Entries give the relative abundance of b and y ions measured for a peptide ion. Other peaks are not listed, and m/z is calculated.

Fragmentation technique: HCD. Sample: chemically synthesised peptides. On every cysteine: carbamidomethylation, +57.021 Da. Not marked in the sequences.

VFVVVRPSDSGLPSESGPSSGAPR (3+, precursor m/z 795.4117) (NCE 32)
175.119 8 y1
247.144 59 b2
272.172 24 y2
336.177 11 y7^2
343.209 5 y3
346.213 23 b3
364.688 3 y8^2
400.230 18 y4
445.281 10 b4
472.725 2 y10^2
487.262 25 y5
564.768 94 y12^2
572.311 2 b11^2
574.294 11 y6
621.310 2 y13^2
671.347 52 y7
700.450 16 b6
728.369 58 y8
815.401 78 y9
842.892 3 y18^2
920.943 5 y19^2
944.443 31 y10
970.477 13 y20^2
999.562 19 b9
1020.011 24 y21^2
1031.475 51 y11
1069.545 40 y22^2
1128.528 100 y12
1143.616 71 b11
1256.700 99 b12
1385.666 6 y15

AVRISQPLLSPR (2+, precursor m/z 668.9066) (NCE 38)
171.113 45 b2
175.119 32 y1
272.172 37 y2
327.214 49 b3
328.198 12 b6^2
341.716 2 y6^2
359.204 25 y3
376.724 38 b7^2
433.266 10 b8^2
440.298 5 b4
472.288 13 y4
489.808 2 b9^2
527.330 10 b5
583.854 15 y10^2
585.372 6 y5
633.388 4 y11^2
655.389 86 b6
682.425 100 y6
752.441 4 b7
810.483 21 y7
865.525 44 b8
897.515 89 y8
978.609 30 b9
1010.599 63 y9
1065.641 34 b10
1162.694 4 b11

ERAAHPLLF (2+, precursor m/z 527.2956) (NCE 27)
166.086 3 y1
279.170 11 y2
283.146 6 b5^2
286.151 1 b2
331.672 18 b6^2
357.188 1 b3
388.214 100 b7^2
392.254 1 y3
428.225 2 b4
444.756 78 b8^2
462.774 2 y8^2
489.307 19 y4
565.284 62 b5
626.366 1 y5
662.337 1 b6
768.440 1 y7
775.421 9 b7
888.505 1 b8

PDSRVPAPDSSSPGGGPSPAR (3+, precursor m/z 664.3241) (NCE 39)
175.119 17 y1
213.087 32 b2
264.150 3 y5^2
278.148 3 b5^2
300.119 14 b3
326.674 3 b6^2
343.209 16 y3
362.193 11 b7^2
398.209 38 y9^2
410.719 4 b8^2
430.241 5 y4
441.725 4 y10^2
456.220 13 b4
468.233 12 b9^2
511.749 6 b10^2
527.294 27 y5
555.289 12 b5
584.315 15 y6
641.337 27 y7
652.341 4 b6
698.358 68 y8
723.378 55 b7
795.411 100 y9
882.443 12 y10
889.943 2 y19^2
935.458 22 b9
947.456 4 y20^2
969.475 5 y11
1022.490 12 b10
1056.507 7 y12
1109.522 4 b11
1171.534 5 y13
1196.554 4 b12

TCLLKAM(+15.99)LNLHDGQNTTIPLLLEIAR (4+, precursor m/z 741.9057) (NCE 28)
175.119 3 y1
246.156 2 y2
262.086 5 b2
359.240 5 y3
375.170 5 b3
462.797 73 y8^2
488.283 12 y4
519.340 6 y9^2
575.952 6 b15^3
601.367 21 y5
609.634 5 b16^3
643.317 1 b17^3
687.386 1 b6
714.451 19 y6
741.438 4 y13^2
806.403 6 b14^2
827.535 7 y7
834.421 2 b7
863.424 10 b15^2
913.948 5 b16^2
924.588 100 y8
964.472 21 b17^2
1021.014 14 b18^2
1037.672 4 y9
1138.719 1 y10

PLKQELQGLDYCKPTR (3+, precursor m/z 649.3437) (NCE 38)
175.119 63 y1
211.144 35 b2
339.239 7 b3
355.216 8 b6^2
373.219 100 y3
412.708 21 y6^2
467.298 13 b4
470.221 12 y7^2
501.314 45 y4
555.274 8 y9^2
596.340 7 b5
661.345 57 y5
804.396 19 y13^2
824.408 78 y6
868.443 14 y14^2
939.435 66 y7
1052.519 14 y8
1109.541 64 y9
1237.599 15 y10
1350.683 9 y11

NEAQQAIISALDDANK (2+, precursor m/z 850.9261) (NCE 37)
147.113 67 y1
244.093 100 b2
261.156 35 y2
315.130 43 b3
332.193 34 y3
443.188 26 b4
447.220 36 y4
562.247 32 y5
675.331 31 y6
746.368 21 y7
833.400 67 y8
946.484 36 y9
1059.568 29 y10
1130.605 31 y11

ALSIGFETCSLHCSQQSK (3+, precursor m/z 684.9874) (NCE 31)
147.113 3 y1
185.128 31 b2
234.145 13 y2
272.160 24 b3
362.203 5 y3
537.753 2 y9^2
577.294 8 y5
617.769 5 y10^2
668.293 20 y11^2
732.814 15 y12^2
737.325 18 y6
806.348 24 y13^2
834.859 100 y14^2
874.384 24 y7
891.401 20 y15^2
934.917 38 y16^2
987.468 4 y8
1074.500 9 y9
1234.530 9 y10
1335.578 7 y11

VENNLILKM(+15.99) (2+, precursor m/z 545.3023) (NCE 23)
166.053 62 y1
229.118 99 b2
294.148 100 y2
343.161 17 b3
374.225 1 y6^2
407.232 92 y3
431.247 23 y7^2
457.204 17 b4
462.779 1 b8^2
495.768 21 y8^2
520.316 88 y4
570.288 42 b5
633.400 29 y5
683.372 27 b6
747.443 23 y6
796.456 18 b7
861.486 99 y7
924.551 11 b8
990.529 22 y8

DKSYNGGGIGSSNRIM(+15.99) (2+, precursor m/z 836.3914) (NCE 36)
166.053 23 y1
244.129 100 b2
279.137 7 y2
331.161 64 b3
435.238 5 y3
494.225 24 b4
549.281 9 y4
608.267 13 b5
636.313 16 y5
665.289 3 b6
697.326 13 b14^2
723.345 22 y6
778.878 7 y15^2
780.367 90 y7
892.416 8 b9
893.451 18 y8
950.472 21 y9
1007.494 22 y10
1064.515 52 y11
1178.558 33 y12
1341.622 9 y13
1428.654 9 y14

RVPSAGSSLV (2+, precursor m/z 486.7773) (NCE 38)
118.086 27 y1
231.170 16 y2
256.153 5 b5^2
256.177 13 b2
284.664 15 b6^2
328.180 1 b7^2
405.234 1 y4
440.262 22 b4
511.299 30 b5
568.320 36 b6
655.352 23 b7
742.384 100 b8
855.468 14 b9

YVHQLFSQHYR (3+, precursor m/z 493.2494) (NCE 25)
175.119 3 y1
238.124 7 y3^2
263.139 11 b2
264.632 1 b4^2
302.154 1 y4^2
321.174 1 b5^2
338.182 9 y2
345.670 8 y5^2
394.708 2 b6^2
400.198 19 b3
419.204 6 y6^2
438.224 2 b7^2
475.241 19 y3
475.746 9 y7^2
502.253 1 b8^2
528.257 4 b4
539.775 17 y8^2
570.783 2 b9^2
603.300 6 y4
608.305 100 y9^2
641.341 8 b5
652.315 1 b10^2
657.839 7 y10^2
690.332 13 y5
788.409 3 b6
837.400 6 y6
875.441 1 b7
950.484 5 y7
1003.500 1 b8
1078.543 2 y8